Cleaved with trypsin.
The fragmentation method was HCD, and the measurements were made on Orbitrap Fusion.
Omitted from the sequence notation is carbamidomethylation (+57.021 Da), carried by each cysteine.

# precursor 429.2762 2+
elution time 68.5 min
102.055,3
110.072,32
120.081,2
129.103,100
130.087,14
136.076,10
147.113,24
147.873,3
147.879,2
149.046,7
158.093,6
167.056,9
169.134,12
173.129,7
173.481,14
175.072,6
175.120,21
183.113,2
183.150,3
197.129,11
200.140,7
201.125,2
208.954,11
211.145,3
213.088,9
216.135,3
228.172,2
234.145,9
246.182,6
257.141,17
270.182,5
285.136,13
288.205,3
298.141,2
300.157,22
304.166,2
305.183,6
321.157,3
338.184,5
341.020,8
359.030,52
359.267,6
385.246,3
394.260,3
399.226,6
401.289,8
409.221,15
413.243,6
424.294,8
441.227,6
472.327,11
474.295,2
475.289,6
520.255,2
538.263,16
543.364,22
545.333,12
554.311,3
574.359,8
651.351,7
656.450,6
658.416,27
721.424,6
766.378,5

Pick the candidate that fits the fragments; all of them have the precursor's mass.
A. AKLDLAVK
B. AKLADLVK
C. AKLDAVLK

The answer is B. b and y ions with a match: 5 for A, 7 for B and 5 for C.

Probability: 0.99
Ions assigned:
147.113,y1
246.182,y2
359.267,y3
474.295,y4
545.333,y5
658.416,y6
200.140,b2
129.103,y1-H2O
130.087,y1-NH3
385.246,y7-NH3 2+
183.113,b2-NH3
Looks chimeric with: KVPVPDLEAYR [z=3] - y1 175.120, b2 228.172, y2 338.184, y3 409.221, b4 424.294, y4 538.263, y5 651.351, y6 766.378